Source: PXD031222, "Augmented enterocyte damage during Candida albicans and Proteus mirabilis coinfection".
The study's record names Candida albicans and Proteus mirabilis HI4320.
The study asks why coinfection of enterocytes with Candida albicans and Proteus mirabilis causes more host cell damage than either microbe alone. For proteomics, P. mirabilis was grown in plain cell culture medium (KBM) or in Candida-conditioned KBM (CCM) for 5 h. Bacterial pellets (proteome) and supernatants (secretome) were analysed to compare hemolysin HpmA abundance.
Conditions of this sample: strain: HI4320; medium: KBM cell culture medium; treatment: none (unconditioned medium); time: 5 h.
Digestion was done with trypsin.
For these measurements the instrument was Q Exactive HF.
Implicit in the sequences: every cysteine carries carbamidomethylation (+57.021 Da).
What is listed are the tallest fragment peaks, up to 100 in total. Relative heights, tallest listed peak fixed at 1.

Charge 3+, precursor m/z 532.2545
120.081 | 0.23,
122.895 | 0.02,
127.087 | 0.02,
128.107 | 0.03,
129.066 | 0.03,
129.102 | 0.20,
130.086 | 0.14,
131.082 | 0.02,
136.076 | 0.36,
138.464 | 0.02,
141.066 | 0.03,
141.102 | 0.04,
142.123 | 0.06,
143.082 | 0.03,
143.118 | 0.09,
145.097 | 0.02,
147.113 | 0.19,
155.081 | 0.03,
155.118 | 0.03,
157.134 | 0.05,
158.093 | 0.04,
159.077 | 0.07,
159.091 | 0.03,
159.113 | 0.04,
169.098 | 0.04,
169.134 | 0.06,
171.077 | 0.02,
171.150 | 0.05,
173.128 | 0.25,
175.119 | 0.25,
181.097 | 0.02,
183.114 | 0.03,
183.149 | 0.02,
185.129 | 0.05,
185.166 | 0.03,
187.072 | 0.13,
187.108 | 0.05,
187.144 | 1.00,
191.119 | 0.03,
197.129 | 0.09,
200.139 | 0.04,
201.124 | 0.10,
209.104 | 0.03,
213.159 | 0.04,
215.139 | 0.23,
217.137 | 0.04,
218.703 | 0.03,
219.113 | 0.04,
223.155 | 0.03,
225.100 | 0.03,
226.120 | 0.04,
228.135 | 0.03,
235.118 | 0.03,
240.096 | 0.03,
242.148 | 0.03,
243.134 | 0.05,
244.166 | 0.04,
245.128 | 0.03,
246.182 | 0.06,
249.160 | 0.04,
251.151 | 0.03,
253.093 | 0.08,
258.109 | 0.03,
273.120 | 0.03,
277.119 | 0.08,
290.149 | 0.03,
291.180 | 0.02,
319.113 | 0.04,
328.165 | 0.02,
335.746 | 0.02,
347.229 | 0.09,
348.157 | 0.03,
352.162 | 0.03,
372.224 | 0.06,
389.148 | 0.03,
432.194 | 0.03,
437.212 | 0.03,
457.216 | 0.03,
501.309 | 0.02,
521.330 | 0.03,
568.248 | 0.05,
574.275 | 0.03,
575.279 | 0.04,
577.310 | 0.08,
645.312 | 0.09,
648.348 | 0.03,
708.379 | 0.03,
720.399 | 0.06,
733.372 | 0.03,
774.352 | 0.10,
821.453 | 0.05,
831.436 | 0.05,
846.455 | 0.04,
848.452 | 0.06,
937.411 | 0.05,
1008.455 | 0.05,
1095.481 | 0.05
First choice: TLGEVSAYEAHFDR
Confidence in the match: 99%
Could also be: nothing close
Modifications: none
Formula: C70H103N19O24
Precursor mass error: -0.4 ppm
Explained intensity: 48%
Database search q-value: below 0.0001
Observed mass: 1593.742 Da
Ions assigned:
175.119 y1
290.149 y2
437.212 y3
219.113 y3^2+
574.275 y4
645.312 y5
774.352 y6
937.411 y7
1008.455 y8
1095.481 y9
215.139 b2
158.093 y1-NH3
273.120 y2-NH3
197.129 b2-H2O
187.144 a2
244.166 a3
131.082 int SA-CO
141.066 int SA-H2O
159.077 int SA
159.113 int VS-CO
169.098 int VS-H2O
187.072 int GE
187.108 int VS
209.104 int AH
120.081 imm. F
136.076 imm. Y